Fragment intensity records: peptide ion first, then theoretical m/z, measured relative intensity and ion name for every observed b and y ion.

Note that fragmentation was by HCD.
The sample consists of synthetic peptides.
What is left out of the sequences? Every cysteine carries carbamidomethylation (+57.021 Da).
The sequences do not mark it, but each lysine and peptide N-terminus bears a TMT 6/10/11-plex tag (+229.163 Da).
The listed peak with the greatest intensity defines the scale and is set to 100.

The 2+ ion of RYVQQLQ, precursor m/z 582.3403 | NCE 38
BEGIN PEAKS
147.076:42% [y1]
260.160:15% [y2]
386.271:7% [b1]
388.734:25% [b4^2]
452.764:100% [b5^2]
509.306:29% [b6^2]
549.335:2% [b2]
648.403:4% [b3]
776.462:18% [b4]
904.520:23% [b5]
1017.604:7% [b6]
END PEAKS

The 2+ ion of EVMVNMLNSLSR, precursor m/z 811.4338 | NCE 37
BEGIN PEAKS
175.119:48% [y1]
262.151:8% [y2]
345.201:6% [y6^2]
359.213:100% [b1]
375.235:8% [y3]
458.281:59% [b2]
462.267:11% [y4]
576.310:8% [y5]
589.322:59% [b3]
688.390:38% [b4]
689.394:19% [y6]
820.435:15% [y7]
933.474:56% [b6]
934.477:47% [y8]
1033.546:33% [y9]
1046.558:24% [b7]
1160.600:9% [b8]
1164.586:49% [y10]
1263.655:53% [y11]
1447.749:23% [b11]
END PEAKS

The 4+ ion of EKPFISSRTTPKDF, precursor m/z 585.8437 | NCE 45
BEGIN PEAKS
166.086:13% [y1]
281.113:8% [y2]
358.739:89% [b2^2]
359.213:83% [b1]
368.216:6% [y4^2]
407.265:13% [b3^2]
468.619:12% [b8^3]
480.800:100% [b4^2]
502.301:4% [b9^3]
537.342:56% [b5^2]
580.858:38% [b6^2]
624.374:19% [b7^2]
634.346:7% [y9^2]
638.371:22% [y3]
661.387:12% [y13^3]
690.888:8% [y10^2]
702.424:4% [b8^2]
716.471:8% [b2]
735.424:93% [y4]
764.422:6% [y11^2]
803.472:8% [b10^2]
812.948:14% [y12^2]
836.472:13% [y5]
937.519:10% [y6]
1380.768:6% [y10]
END PEAKS

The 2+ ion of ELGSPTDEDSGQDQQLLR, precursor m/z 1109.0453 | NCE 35
BEGIN PEAKS
175.119:32% [y1]
288.203:6% [y2]
359.213:83% [b1]
401.287:8% [y3]
472.297:40% [b2]
529.318:46% [b3]
616.350:65% [b4]
657.404:100% [y5]
713.403:1% [b5]
772.431:8% [y6]
801.374:3% [y14^2]
814.451:9% [b6]
900.490:3% [y7]
929.478:42% [b7]
957.511:10% [y8]
1044.543:97% [y9]
1058.520:13% [b8]
1159.570:17% [y10]
1173.547:38% [b9]
1260.579:8% [b10]
1288.613:50% [y11]
1317.601:5% [b11]
1403.640:10% [y12]
1445.659:6% [b12]
1504.687:6% [y13]
1560.686:21% [b13]
1601.740:42% [y14]
1688.772:13% [y15]
1745.794:23% [y16]
1816.803:3% [b15]
1858.878:15% [y17]
1929.887:1% [b16]
END PEAKS

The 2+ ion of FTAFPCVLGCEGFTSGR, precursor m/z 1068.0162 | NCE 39
BEGIN PEAKS
175.119:13% [y1]
232.140:5% [y2]
319.172:8% [y3]
377.239:57% [b1]
420.220:6% [y4]
478.286:70% [b2]
549.323:100% [b3]
567.289:5% [y5]
624.310:35% [y6]
696.392:68% [b4]
753.353:7% [y7]
913.383:6% [y8]
953.475:11% [b6]
970.405:22% [y9]
1052.544:14% [b7]
1083.489:17% [y10]
1165.628:9% [b8]
1182.557:7% [y11]
1222.649:4% [b9]
1342.588:6% [y12]
1439.641:56% [y13]
1586.709:13% [y14]
1657.746:6% [y15]
END PEAKS

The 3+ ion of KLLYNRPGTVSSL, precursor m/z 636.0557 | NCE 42
BEGIN PEAKS
132.102:70% [y1]
219.134:72% [y2]
294.218:100% [b1^2]
306.166:5% [y3]
350.760:82% [b2^2]
407.302:93% [b3^2]
488.833:40% [b4^2]
545.855:48% [b5^2]
547.285:6% [y10^2]
587.428:26% [b1]
623.905:15% [b6^2]
660.356:22% [y7]
700.512:15% [b2]
700.943:5% [b8^2]
751.466:17% [b9^2]
801.001:6% [b10^2]
813.596:16% [b3]
816.457:7% [y8]
844.517:6% [b11^2]
930.500:12% [y9]
976.660:9% [b4]
1090.703:12% [b5]
1093.564:35% [y10]
1206.648:28% [y11]
1319.732:21% [y12]
END PEAKS

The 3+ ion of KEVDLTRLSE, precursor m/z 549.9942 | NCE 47
BEGIN PEAKS
148.060:11% [y1]
235.092:11% [y2]
294.218:5% [b1^2]
358.739:18% [b2^2]
408.273:6% [b3^2]
465.787:100% [b4^2]
504.278:4% [y4]
522.329:10% [b5^2]
572.853:6% [b6^2]
587.428:2% [b1]
605.325:4% [y5]
716.471:2% [b2]
718.409:21% [y6]
833.436:4% [y7]
930.566:3% [b4]
932.505:6% [y8]
1061.547:3% [y9]
1144.698:1% [b6]
END PEAKS

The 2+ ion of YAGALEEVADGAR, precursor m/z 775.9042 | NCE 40
BEGIN PEAKS
175.119:40% [y1]
246.156:3% [y2]
303.178:100% [y3]
393.234:24% [b1]
418.204:4% [y4]
464.271:11% [b2]
489.242:4% [y5]
521.292:15% [b3]
588.310:10% [y6]
592.329:30% [b4]
705.413:18% [b5]
717.353:7% [y7]
834.456:18% [b6]
846.395:2% [y8]
959.479:3% [y9]
963.498:21% [b7]
1030.516:2% [y10]
1062.567:2% [b8]
1087.538:6% [y11]
1158.575:8% [y12]
1248.631:2% [b10]
END PEAKS

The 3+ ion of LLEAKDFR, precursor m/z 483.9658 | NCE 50
BEGIN PEAKS
175.119:73% [y1]
322.187:100% [y2]
343.254:42% [b1]
437.214:3% [y3]
456.338:20% [b2]
564.855:1% [b6^2]
585.381:21% [b3]
656.418:5% [b4]
END PEAKS

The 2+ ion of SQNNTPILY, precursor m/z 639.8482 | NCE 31
BEGIN PEAKS
182.081:10% [y1]
295.165:21% [y2]
445.261:5% [b2]
505.302:8% [y4]
559.304:13% [b3]
673.347:31% [b4]
774.394:100% [b5]
871.447:7% [b6]
984.531:79% [b7]
1097.615:8% [b8]
END PEAKS